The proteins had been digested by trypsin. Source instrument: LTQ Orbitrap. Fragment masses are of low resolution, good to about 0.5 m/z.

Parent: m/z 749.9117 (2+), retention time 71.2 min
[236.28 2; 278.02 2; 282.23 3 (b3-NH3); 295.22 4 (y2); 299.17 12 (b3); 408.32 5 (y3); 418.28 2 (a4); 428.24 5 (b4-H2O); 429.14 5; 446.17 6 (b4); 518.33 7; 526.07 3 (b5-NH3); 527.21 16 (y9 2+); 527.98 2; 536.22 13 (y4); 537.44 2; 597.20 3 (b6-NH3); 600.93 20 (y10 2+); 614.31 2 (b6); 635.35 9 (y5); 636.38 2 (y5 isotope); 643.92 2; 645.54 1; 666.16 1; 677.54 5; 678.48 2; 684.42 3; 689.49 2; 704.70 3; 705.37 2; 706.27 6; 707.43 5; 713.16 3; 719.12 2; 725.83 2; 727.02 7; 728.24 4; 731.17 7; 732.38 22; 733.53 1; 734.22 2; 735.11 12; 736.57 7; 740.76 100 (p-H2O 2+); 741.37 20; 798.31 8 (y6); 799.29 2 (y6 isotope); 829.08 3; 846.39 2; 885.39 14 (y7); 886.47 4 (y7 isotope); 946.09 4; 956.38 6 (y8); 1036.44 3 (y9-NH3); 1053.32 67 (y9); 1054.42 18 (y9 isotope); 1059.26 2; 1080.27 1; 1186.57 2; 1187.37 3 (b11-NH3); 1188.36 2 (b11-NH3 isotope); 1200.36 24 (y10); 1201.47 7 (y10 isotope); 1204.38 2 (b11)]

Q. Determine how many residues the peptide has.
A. Residue count: 13.

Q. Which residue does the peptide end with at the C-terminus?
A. The residue is arginine (R).

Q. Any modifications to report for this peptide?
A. Yes, list a heavy SILAC label on R13.

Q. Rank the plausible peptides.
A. QGIFPASYVQINR(+6)
Reliability: 0.99

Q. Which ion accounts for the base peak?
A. The ion at m/z 740.76 is p-H2O 2+, corresponding to the whole peptide after loss of water.